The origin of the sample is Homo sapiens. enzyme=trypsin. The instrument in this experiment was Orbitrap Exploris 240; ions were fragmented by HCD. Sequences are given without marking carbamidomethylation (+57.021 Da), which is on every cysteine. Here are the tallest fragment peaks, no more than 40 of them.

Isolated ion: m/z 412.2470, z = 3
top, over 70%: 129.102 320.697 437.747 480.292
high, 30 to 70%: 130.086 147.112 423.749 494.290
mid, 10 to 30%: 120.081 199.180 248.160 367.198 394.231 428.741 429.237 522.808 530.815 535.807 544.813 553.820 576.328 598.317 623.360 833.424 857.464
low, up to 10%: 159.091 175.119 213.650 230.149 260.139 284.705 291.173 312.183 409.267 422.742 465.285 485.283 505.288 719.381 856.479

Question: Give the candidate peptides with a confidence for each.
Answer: RIRVDFSITK
Confidence: firm, 99%

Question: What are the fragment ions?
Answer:
120.081	imm. F
129.102	y1-H2O
130.086	y1-NH3
147.112	y1
213.650	b3²⁺
230.149	y2-H2O
248.160	y2
312.183	b5-NH3²⁺
320.697	b5²⁺
394.231	b6²⁺
409.267	b3-NH3
428.741	b7-H2O²⁺
429.237	b7-NH3²⁺
437.747	b7²⁺
485.283	b8-H2O²⁺
494.290	b8²⁺
530.815	y9-H2O²⁺
535.807	b9-H2O²⁺
544.813	b9²⁺
623.360	b5-NH3
856.479	b7-H2O
857.464	b7-NH3